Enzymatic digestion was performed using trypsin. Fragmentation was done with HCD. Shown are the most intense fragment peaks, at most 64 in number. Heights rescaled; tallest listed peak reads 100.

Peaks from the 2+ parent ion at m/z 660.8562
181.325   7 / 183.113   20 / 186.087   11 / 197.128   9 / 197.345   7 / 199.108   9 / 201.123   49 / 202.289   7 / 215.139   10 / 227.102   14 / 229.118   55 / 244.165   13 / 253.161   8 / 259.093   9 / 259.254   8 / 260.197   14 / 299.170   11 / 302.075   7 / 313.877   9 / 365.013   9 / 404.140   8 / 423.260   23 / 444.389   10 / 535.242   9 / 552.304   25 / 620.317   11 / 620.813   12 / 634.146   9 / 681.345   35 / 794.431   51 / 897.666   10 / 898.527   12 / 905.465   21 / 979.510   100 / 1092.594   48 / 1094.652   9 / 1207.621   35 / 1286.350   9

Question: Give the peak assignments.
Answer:
  260.197 y2
  423.260 y3
  552.304 y4
  681.345 y5
  794.431 y6
  979.510 y8
  1092.594 y9
  1207.621 y10
  229.118 b2
  905.465 y7-NH3
  201.123 a2
  186.087 int(GQ)
  259.093 int(EE)
  299.170 int(LGQ)
  535.242 int(LEEY)

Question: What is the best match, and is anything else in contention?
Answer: {"IDLGQLEEYLK": "99%"}

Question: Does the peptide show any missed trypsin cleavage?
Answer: Zero missed sites.

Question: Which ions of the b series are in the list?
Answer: b2.